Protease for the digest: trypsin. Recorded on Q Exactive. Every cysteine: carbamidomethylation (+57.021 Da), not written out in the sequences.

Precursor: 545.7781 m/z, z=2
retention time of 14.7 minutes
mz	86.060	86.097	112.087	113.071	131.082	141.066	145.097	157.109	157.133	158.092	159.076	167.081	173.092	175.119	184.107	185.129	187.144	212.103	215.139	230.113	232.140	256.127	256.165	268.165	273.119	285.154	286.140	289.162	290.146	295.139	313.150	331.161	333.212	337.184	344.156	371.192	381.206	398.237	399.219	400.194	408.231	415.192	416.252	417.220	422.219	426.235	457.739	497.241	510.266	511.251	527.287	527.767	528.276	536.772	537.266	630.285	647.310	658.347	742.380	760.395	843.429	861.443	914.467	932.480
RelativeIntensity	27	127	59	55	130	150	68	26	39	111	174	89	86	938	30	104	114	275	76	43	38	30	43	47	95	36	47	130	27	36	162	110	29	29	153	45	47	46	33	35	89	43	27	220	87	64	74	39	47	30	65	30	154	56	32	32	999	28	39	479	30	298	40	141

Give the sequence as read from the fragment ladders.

The precursor is at m/z 545.7781, its charge is 2+, and its neutral mass is 1089.542 Da.

Stepping through the y ions from the C-terminus, beginning from water plus a proton (19.018):
y1 175.119: +156.101 = R
y2 232.140: +57.021 = G
y3 289.162: +57.022 = G
y4 417.220: +128.058 = Q
y6 647.310: +230.090 = a gap, perhaps E + T, or M + V
y7 760.395: +113.085 = L/I
y8 861.443: +101.048 = T
y9 932.480: +71.037 = A
From the final y ion to the full peptide (MH+): 158.07 = a gap, perhaps A + S, or G + T

b-ion ladder, read starting at the N-terminus, from a single proton (1.007):
b2 159.076: +158.069 = a gap, perhaps A + S, or G + T
b3 230.113: +71.037 = A
b4 331.161: +101.048 = T

These singly charged ions give only part of the sequence: {158.069}ATL{230.090}QGGR. Mass does not tell L from I, so L stands for either.

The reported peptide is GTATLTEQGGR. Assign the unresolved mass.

158.069 Da is GT, whose residues add up to 158.069.
230.090 Da is TE, whose residues add up to 230.090.
Total: 1089.541 Da calculated, 1089.542 Da from the precursor.

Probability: 99%
Marked peaks: 86.097 is immonium L/I, 112.087 is immonium R-NH3, 131.082 is a(2), 141.066 is b(2)-H2O, 145.097 is internal-TA-CO, 157.109 is y(1)-H2O, 158.092 is y(1)-NH3, 159.076 is b(2), 173.092 is internal-TA, 175.119 is y(1), 187.144 is internal-TL-CO, 212.103 is b(3)-H2O, 215.139 is internal-TL, 230.113 is b(3), 232.140 is y(2), 289.162 is y(3), 313.150 is b(4)-H2O, 331.161 is b(4), 400.194 is y(4)-NH3, 417.220 is y(4), 422.219 is y(8)-H2O++, 426.235 is b(5)-H2O, 457.739 is y(9)-H2O++, 527.287 is b(6)-H2O, 536.772 is p-H2O++, 537.266 is p-NH3++, 630.285 is y(6)-NH3, 647.310 is y(6), 742.380 is y(7)-H2O, 760.395 is y(7), 843.429 is y(8)-H2O, 861.443 is y(8), 914.467 is y(9)-H2O, 932.480 is y(9)